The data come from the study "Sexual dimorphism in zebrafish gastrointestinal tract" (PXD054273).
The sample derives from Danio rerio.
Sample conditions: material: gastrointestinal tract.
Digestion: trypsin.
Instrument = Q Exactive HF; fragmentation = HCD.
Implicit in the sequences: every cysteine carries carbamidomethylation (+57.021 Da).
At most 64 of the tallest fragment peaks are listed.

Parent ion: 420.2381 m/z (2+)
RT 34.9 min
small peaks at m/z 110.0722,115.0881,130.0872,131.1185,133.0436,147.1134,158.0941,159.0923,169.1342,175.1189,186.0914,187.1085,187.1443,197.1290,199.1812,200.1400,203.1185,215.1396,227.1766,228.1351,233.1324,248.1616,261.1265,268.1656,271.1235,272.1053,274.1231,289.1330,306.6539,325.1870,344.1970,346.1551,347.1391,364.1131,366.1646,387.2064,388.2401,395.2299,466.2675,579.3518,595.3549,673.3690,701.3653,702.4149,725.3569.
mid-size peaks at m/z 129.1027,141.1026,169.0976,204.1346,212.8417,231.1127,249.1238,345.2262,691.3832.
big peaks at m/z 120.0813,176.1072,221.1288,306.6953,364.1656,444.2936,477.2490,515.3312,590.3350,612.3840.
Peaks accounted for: 147.1134: y1; 248.1616: y2; 395.2299: y3; 466.2675: y4; 579.3518: y5; 261.1265: b2; 129.1027: y1-H2O; 130.0872: y1-NH3; 197.1290: b2-CH4SO; 233.1324: a2; 388.2401: precursor-CH4SO^2+; 120.0813: Imm-F
Leading candidate: M[+15.9949]LIAFTK
Match probability: 98%
Molecular formula: C39H66N8O10S
Theoretical neutral mass: 838.4623 Da
Mass error: -0.7 ppm
Protein's organism: Danio rerio
Precursor neutral mass: 838.462 Da
Stretches of unproven order: M1-L2